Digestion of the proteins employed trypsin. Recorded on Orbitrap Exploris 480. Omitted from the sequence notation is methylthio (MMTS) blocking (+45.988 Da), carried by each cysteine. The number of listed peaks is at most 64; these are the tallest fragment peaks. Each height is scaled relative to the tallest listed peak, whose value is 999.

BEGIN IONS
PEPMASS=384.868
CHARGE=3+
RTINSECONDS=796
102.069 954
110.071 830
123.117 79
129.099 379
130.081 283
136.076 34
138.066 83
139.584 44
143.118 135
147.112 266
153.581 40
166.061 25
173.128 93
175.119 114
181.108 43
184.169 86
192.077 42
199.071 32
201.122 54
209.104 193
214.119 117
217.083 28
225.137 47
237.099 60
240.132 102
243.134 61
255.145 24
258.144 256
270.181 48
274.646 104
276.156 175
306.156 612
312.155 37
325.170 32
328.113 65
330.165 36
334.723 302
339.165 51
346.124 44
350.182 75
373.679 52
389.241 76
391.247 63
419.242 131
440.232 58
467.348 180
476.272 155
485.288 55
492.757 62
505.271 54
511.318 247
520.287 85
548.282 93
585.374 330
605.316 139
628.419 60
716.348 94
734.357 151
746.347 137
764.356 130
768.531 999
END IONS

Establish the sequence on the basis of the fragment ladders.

The precursor sits at m/z 384.868 with charge 3+, so the neutral mass is 1151.582 Da.

Series: y; read from: C-terminus; start: water plus a proton (19.018):
y1 147.112: +128.094 = K
y2 276.156: +129.044 = E
y3 389.241: +113.085 = L/I
y4 476.272: +87.031 = S
y5 605.316: +129.044 = E
y6 734.357: +129.041 = E
From the final y ion to the full peptide (MH+): 418.23 = a gap, not read here

Stepping through the b ions from the N-terminus, beginning from a proton (1.007):
b 306.156: +305.149 = a gap, not read here
b 419.242: +113.086 = L/I
b 548.282: +129.040 = E
b 764.356: +216.074 = maybe D + T, or E + S; order not shown
Difference between MH+ less water and the last b ion: 370.22 = a gap, not read here

These steps get as far as {305.149}LEESLEK, leaving the gaps open. L is written for L/I.

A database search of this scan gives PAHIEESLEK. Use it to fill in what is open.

PAH weighs 305.149, for the gap of 305.149.
Total: 1151.582 Da calculated, 1151.582 Da from the precursor.

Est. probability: 0.99
Assigned peaks:
110.071 imm. H
147.112 y1
153.581 b3^2+
201.122 b4-H2O^2+
258.144 y2-H2O
274.646 b5^2+
276.156 y2
306.156 b3
328.113 internal-EES-H2O
330.165 b6-H2O^2+
339.165 b6^2+
346.124 internal-EES
373.679 b7-H2O^2+
389.241 y3
391.247 a4
419.242 b4
476.272 y4
492.757 y8^2+
520.287 a5
548.282 b5
605.316 y5
716.348 y6-H2O
734.357 y6
746.347 b7-H2O
764.356 b7